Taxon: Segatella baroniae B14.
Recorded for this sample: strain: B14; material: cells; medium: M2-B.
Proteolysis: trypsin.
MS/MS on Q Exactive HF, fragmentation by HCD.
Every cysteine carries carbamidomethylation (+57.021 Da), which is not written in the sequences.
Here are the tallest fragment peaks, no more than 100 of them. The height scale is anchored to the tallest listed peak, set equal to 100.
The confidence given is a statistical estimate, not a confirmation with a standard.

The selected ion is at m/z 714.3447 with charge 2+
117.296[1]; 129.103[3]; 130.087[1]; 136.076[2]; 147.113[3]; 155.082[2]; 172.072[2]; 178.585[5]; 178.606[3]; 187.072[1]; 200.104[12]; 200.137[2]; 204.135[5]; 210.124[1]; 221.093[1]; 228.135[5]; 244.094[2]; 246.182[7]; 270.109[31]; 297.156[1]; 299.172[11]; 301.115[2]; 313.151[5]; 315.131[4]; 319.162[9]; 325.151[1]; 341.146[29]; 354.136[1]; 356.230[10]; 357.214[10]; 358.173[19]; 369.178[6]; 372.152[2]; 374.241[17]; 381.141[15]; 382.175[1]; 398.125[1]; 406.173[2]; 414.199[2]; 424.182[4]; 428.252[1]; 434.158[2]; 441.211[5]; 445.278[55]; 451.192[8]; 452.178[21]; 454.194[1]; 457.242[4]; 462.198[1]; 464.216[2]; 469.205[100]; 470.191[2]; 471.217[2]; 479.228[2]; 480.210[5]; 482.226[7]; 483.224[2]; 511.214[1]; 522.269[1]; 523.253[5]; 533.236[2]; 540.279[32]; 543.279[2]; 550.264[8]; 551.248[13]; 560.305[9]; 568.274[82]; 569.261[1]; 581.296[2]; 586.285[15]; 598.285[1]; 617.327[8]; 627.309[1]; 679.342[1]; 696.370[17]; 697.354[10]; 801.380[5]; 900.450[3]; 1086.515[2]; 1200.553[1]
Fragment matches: 129.10 -> y1-18, 130.09 -> y1-17, 136.08 -> imm(Y), 147.11 -> y1, 200.14 -> a3, 204.14 -> y2, 210.12 -> b3-18, 228.14 -> b3, 319.16 -> y3, 325.15 -> b4-17, 382.18 -> b5-17, 464.22 -> y4-18, 482.23 -> y4, 511.21 -> b6-17, 581.30 -> y5, 627.31 -> b7, 801.38 -> y7, 900.45 -> y8, 1086.52 -> y10, 1200.55 -> y11
Best candidate: GGINGEVGYVYN[+0.9840]GK (strong)
Modified residues: deamidation on N12
Calculated mass: 1426.6729 Da
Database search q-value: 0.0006
From protein: Putative L-asparaginase (PBR_1713, D8DV97)
Location: 196-209
Order not fixed by the main ion series: G1-I3, G5-E6, G8-Y9